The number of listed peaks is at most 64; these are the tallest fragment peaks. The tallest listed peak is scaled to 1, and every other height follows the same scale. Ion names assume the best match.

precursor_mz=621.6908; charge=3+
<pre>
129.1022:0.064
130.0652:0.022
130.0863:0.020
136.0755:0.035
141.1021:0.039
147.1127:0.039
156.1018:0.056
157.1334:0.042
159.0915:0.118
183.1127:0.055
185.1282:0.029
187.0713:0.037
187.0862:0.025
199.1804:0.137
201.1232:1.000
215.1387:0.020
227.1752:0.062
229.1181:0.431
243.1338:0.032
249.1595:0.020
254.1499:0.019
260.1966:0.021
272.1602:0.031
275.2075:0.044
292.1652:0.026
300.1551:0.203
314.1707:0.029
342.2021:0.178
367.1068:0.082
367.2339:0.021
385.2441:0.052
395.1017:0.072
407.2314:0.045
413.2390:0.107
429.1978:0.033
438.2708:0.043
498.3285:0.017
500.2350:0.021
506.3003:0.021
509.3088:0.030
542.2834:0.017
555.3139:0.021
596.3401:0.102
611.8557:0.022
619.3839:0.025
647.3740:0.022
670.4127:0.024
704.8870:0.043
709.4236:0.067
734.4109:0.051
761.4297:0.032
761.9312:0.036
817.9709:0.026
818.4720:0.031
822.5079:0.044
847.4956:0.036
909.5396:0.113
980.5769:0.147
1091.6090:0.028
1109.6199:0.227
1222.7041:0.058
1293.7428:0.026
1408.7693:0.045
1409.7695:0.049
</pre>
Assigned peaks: {"y1": 147.11, "y2": 275.21, "y3": 438.27, "y4": 509.31, "y5": 596.34, "y6": 709.42, "y7": 822.51, "y8": 909.54, "y9": 980.58, "y10": 1109.62, "y10 2+": 555.31, "y11": 1222.70, "y11 2+": 611.86, "y12": 1293.74, "y12 2+": 647.37, "y13": 1408.77, "y13 2+": 704.89, "y14 2+": 761.43, "y15 2+": 817.97, "b2": 229.12, "b3": 342.20, "y1-H2O": 129.10, "y1-NH3": 130.09, "y10-H2O": 1091.61, "a2": 201.12, "int(AL-CO)": 157.13, "int(AL)": 185.13, "int(DA)": 187.07, "int(IL-CO)": 199.18, "int(LE-CO)": 215.14, "int(IL)": 227.18, "int(LE)": 243.13, "int(ASL-H2O)": 254.15, "int(ASL)": 272.16, "int(YK)": 292.17, "int(LDA)": 300.16, "int(ALE)": 314.17, "int(ASLI)": 385.24, "int(LLDA)": 413.24, "int(DALE)": 429.20, "Y immonium": 136.08, "y14 2+ isotope": 761.93, "y15 2+ isotope": 818.47, "y13 isotope": 1409.77}
Candidate sequences:
- DILLDALEASLISAYKK: 0.99
Modified residues: none
Theoretical neutral mass: 1862.0401 Da
Explained intensity: 83%
Cleavages seen: 15 of 16
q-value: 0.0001
Protein: Transcription termination/antitermination protein NusA (nusA, U4Q8N7)
Location: 27-43
Observed mass: 1862.051 Da
Order taken from the database: D1-I2

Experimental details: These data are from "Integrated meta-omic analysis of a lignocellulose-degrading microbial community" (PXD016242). Conditions of this sample: organism: SEM1b microbial consortium (Ruminiclostridium thermocellum, Coprothermobacter proteolyticus, Methanothermobacter thermautotrophicus and others); material: cells from culture; medium: spruce cellulose medium; time: 23 h. Digestion: trypsin. Tandem mass spectra were obtained on Q Exactive by means of HCD fragmentation.